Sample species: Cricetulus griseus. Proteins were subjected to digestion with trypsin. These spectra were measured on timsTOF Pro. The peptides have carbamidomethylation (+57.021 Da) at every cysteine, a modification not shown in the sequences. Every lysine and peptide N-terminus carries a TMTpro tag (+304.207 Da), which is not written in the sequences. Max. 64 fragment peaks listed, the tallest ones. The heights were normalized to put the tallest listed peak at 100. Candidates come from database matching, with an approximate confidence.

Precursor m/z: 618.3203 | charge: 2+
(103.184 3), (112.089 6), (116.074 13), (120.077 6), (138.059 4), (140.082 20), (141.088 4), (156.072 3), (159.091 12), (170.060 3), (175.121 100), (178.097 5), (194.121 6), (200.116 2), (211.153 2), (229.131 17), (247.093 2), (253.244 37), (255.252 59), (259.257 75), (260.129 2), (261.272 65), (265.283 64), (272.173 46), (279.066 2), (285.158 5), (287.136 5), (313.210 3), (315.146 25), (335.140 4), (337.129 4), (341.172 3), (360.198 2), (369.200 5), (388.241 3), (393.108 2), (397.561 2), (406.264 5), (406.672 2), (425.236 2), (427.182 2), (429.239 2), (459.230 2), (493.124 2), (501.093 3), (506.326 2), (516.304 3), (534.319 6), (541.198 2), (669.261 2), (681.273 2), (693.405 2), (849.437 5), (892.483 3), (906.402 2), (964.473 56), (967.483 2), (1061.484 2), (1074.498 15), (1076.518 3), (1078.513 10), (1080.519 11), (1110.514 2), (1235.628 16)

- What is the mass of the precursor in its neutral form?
  The m/z less the proton mass (1.00728), all multiplied by 2, is 1234.626 Da.

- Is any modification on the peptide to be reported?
  None.

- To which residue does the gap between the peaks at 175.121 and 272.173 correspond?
  That is a gap of 97.052, so it matches proline (P) (residue mass 97.053).

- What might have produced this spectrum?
  TQWEDPR
Estimated probability: 0.90

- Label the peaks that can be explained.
  - 112.089: imm(R-NH3)
- 159.091: imm(W)
- 175.121: y1
- 272.173: y2
- 406.264: b1
- 506.326: a2
- 516.304: b2-H2O
- 534.319: b2
- 849.437: b4
- 964.473: b5

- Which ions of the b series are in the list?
  b1, b2, b4 and b5.

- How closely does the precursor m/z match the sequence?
  The calculated m/z comes out at 618.3206, for an error of -0.5 ppm.

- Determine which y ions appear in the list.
  y1 and y2.